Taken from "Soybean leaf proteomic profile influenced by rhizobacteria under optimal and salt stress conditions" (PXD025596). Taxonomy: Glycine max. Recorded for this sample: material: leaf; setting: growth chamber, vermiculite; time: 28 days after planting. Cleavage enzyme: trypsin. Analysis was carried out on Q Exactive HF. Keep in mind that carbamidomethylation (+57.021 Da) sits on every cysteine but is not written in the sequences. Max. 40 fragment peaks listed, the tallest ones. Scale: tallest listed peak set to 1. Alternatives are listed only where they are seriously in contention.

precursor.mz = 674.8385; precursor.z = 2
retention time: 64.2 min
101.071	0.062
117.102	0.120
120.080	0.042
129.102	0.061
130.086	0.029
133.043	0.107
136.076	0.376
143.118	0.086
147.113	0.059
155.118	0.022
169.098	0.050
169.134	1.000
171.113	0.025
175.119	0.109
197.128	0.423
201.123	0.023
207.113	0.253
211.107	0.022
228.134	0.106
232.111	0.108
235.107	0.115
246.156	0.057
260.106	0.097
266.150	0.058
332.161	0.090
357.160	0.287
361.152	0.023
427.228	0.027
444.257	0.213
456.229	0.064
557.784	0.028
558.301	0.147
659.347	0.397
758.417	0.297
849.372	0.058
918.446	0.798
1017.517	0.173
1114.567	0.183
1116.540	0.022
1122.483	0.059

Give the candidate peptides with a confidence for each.
YAPVCVTNPTAR, 0.99

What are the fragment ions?
| m/z | ion |
|---|---|
| 169.134 | internal-PV-CO |
| 918.446 | y8 |
| 197.128 | internal-PV |
| 659.347 | y6 |
| 136.076 | immonium Y |
| 758.417 | y7 |
| 357.160 | internal-PVC |
| 207.113 | a2 |
| 444.257 | y4 |
| 1114.567 | y10 |
| 1017.517 | y9 |
| 558.301 | y5 |
| 235.107 | b2 |
| 175.119 | y1 |
| 232.111 | internal-VC-CO |
| 133.043 | immonium C(cam) |
| 260.106 | internal-VC |
| 332.161 | b3 |
| 456.229 | internal-PVCV |
| 246.156 | y2 |
| 169.098 | internal-AP |
| 557.784 | y10^2 |
| 427.228 | y4-NH3 |
| 201.123 | internal-VT |
| 361.152 | internal-CVT |

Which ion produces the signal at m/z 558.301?
Ion y5 is the peak at m/z 558.301: the last 5 residues (NPTAR), charge 1+.

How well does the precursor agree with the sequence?
Referenced to the computed m/z of 674.8375, the error is +1.4 ppm.

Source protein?
Photosystem II 5 kDa protein, chloroplastic (LOC100306374, C6SZ40), residues 89 to 100.

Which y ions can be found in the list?
y1, y2, y4, y5, y6, y7, y8, y9 and y10.